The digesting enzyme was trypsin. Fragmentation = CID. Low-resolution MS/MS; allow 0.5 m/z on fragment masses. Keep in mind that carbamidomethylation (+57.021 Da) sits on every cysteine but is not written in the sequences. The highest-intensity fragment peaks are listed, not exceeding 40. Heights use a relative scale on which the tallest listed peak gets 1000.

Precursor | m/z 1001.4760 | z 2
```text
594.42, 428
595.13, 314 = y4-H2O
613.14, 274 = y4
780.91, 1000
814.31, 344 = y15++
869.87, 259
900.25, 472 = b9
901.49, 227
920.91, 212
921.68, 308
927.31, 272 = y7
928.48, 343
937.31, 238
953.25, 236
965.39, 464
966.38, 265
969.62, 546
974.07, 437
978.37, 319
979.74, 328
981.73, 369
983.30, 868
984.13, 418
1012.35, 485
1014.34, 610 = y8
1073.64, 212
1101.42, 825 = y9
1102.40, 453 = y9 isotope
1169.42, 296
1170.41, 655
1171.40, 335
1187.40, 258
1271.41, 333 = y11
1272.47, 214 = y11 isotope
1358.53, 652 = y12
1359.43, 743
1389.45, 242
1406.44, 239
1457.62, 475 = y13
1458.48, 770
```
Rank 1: VCNAVVSGLSSGQEYQFR at M+1 [favoured]; VCN[Deamidated]AVVSGLSSGQEYQFR [outside chance]